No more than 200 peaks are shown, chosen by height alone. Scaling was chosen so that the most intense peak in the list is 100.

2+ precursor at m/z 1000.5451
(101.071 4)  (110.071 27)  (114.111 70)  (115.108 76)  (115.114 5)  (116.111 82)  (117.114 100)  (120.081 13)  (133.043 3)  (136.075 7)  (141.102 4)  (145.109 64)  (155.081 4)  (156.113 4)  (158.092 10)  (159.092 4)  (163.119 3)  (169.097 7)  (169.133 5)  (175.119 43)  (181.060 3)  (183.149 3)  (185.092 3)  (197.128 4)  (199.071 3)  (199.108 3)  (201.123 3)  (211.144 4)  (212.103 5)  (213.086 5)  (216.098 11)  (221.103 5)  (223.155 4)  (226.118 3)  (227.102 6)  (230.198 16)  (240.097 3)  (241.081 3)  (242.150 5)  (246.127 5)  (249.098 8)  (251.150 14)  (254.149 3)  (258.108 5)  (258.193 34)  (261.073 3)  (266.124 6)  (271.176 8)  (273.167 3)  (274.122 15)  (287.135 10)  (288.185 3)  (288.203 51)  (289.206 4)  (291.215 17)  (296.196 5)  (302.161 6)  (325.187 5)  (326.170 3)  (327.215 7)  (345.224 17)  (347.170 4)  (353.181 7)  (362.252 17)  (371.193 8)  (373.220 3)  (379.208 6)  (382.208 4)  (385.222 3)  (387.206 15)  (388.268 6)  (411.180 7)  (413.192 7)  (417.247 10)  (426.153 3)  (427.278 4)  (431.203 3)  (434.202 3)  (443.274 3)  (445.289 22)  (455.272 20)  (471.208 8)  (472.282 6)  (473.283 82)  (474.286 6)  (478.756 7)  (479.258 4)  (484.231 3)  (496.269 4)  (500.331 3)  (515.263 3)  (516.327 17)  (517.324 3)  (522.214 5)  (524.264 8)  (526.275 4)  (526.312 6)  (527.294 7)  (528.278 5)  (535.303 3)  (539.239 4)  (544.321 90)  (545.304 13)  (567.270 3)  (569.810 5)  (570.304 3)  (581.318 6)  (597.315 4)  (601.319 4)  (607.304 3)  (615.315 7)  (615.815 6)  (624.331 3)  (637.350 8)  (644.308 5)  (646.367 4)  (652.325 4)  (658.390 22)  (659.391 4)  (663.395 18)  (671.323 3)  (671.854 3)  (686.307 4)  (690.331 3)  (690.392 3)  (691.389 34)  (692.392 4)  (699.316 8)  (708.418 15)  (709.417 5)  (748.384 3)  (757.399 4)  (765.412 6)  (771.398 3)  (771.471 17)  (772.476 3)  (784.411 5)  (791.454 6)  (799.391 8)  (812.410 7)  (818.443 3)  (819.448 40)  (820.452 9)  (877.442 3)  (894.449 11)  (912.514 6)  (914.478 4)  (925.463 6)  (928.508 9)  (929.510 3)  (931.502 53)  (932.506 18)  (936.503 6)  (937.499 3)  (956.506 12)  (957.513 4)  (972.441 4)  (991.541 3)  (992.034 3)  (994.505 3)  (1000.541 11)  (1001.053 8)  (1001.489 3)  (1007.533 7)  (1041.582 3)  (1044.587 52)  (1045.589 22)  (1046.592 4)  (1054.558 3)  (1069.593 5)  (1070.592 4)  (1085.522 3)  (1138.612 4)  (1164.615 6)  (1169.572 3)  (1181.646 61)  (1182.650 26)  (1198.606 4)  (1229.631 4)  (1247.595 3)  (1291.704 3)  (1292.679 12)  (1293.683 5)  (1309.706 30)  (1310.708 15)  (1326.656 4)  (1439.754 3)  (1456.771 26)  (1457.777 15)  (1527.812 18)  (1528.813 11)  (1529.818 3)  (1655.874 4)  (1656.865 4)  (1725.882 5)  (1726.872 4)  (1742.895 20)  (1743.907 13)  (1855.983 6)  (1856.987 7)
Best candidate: [+144.1021]-ISQAFQHLC[+57.0215]LLQEIR
Confidence: confident, 99%
Formula: C86[13C]3H146N25[15N]O24S; Theoretical neutral mass: 1999.0795 Da; Share of listed intensity explained: 79%; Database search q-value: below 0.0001; Species: Mus musculus; Measured neutral mass: 1999.076 Da; Stretches of unproven order: none
Peak assignments: 175.119: y1; 288.203: y2; 417.247: y3; 545.304: y4; 658.390: y5; 771.471: y6; 931.502: y7; 1044.587: y8; 1181.646: y9; 1309.706: y10; 1456.771: y11; 1527.812: y12; 1655.874: y13; 1742.895: y14; 258.193: b1; 345.224: b2; 473.283: b3; 544.321: b4; 691.389: b5; 819.448: b6; 956.506: b7; 478.756: b7++; 1069.593: b8; 535.303: b8++; 1229.631: b9; 615.315: b9++; 671.854: b10++; 158.092: y1-NH3; 271.176: y2-NH3; 528.278: y4-NH3; 914.478: y7-NH3; 1164.615: y9-NH3; 1291.704: y10-H2O; 1292.679: y10-NH3; 1439.754: y11-NH3; 1725.882: y14-NH3; 327.215: b2-H2O; 455.272: b3-H2O; 526.312: b4-H2O; 527.294: b4-NH3; 230.198: a1; 445.289: a3; 516.327: a4; 663.395: a5; 791.454: a6; 928.508: a7; 991.541: parent-H2O++; 1000.541: parent++; 216.098: internal SQ; 223.155: internal HL-CO; 240.097: internal QE-H2O; 242.150: internal LQ; 246.127: internal LC[+57.0215]-CO; 251.150: internal HL; 258.108: internal QE; 266.124: internal QH; 274.122: internal LC[+57.0215]; 287.135: internal SQA; 347.170: internal QAF; 353.181: internal LQE-H2O; 371.193: internal LQE; 379.208: internal QHL; 387.206: internal LC[+57.0215]L; 411.180: internal HLC[+57.0215]; 413.192: internal FQH; 434.202: internal SQAF; 484.231: internal AFQH; 515.263: internal C[+57.0215]LLQ; 524.264: internal HLC[+57.0215]L; 526.275: internal FQHL; 539.239: internal QHLC[+57.0215]; 101.071: immonium Q; 110.071: immonium H; 120.081: immonium F; 133.043: immonium C(cam); 145.109: intact tag; 114.111: reporter ion; 115.108: reporter ion; 115.114: reporter ion; 116.111: reporter ion; 117.114: reporter ion; 289.206: y2 iso1; 474.286: b3 iso1; 479.258: b7++ iso1; 615.815: b9++ iso1; 659.391: y5 iso1; 692.392: b5 iso1; 772.476: y6 iso1; 820.452: b6 iso1; 929.510: a7 iso1; 932.506: y7 iso1; 957.513: b7 iso1; 992.034: parent-H2O++ iso1; 1045.589: y8 iso1; 1046.592: y8 iso2; 1070.592: b8 iso1; 1182.650: y9 iso1; 1293.683: y10-NH3 iso1; 1310.708: y10 iso1; 1457.777: y11 iso1; 1528.813: y12 iso1; 1529.818: y12 iso2; 1656.865: y13 iso1; 1726.872: y14-NH3 iso1; 1743.907: y14 iso1

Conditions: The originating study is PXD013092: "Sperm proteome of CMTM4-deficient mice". Biological source: Mus musculus. Sample conditions: material: sperm; itraq mix: Cmtm4 knockout and wild type. The proteins had been digested by trypsin. The data come from Q Exactive.